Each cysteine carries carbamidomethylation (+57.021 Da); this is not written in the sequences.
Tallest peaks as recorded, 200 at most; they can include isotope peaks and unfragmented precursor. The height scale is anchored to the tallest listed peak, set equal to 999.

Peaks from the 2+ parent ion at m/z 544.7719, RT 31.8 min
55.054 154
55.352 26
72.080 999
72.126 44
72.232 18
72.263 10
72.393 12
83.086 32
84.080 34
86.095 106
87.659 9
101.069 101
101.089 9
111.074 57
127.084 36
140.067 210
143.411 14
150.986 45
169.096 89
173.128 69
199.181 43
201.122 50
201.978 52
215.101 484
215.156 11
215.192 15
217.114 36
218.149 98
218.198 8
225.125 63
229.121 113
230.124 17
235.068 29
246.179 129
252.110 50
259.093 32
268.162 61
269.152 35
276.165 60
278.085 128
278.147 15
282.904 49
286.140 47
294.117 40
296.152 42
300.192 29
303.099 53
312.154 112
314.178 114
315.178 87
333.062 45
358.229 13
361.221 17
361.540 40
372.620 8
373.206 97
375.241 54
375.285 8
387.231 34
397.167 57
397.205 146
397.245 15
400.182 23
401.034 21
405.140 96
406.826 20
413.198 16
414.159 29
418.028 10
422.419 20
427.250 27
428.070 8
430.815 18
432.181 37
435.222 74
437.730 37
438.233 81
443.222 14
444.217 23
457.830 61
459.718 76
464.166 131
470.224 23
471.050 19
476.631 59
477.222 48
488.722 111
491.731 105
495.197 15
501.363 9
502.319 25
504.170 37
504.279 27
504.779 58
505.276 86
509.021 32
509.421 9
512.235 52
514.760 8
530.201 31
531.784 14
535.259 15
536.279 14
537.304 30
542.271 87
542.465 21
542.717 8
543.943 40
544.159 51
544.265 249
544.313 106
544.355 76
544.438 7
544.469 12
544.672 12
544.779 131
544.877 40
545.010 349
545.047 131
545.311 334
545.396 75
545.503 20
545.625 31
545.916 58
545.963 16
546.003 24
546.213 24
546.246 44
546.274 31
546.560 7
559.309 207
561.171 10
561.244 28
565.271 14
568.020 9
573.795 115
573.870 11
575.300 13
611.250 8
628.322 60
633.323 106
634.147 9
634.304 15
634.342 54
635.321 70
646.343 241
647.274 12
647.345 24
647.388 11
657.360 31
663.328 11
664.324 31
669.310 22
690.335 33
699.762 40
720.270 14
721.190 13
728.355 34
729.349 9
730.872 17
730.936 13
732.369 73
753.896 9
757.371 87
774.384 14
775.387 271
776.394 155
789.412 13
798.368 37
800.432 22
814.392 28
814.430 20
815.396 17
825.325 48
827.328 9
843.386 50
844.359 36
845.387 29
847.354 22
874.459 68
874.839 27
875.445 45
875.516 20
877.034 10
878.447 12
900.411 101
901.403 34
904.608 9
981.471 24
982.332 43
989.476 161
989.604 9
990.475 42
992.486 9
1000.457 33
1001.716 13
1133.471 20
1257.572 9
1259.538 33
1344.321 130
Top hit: VDVESPTDVK
Match confidence: very likely, 90%
Elemental formula: C46H77N11O19 | Explained intensity: 30% | Neutral mass: 1087.529 Da | Residues the ladder does not order: P6-T7, V9-K10
Assigned peaks: 72.08 imm. V, 84.08 imm. K-NH3, 215.10 b2+, 246.18 y2+, 286.14 int(SPT), 314.18 b3+, 437.73 y8++, 443.22 b4+, 512.24 b5-H2O+, 544.78 p++, 559.31 y5+, 628.32 y6-H2O+, 646.34 y6+, 647.35 y6+ iso1, 728.36 b7+, 757.37 y7-H2O+, 775.39 y7+, 776.39 y7+ iso1, 843.39 b8+, 874.46 y8+, 989.48 y9+, 990.48 y9+ iso1

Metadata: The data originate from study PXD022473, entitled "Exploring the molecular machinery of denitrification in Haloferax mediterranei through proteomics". The sample is from Haloferax mediterranei ATCC 33500. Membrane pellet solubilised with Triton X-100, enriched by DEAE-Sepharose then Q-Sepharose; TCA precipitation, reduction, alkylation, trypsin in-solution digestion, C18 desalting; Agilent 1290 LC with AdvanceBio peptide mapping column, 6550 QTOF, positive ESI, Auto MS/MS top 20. The peptides come from proteins digested with trypsin. Fragmentation mode: CID.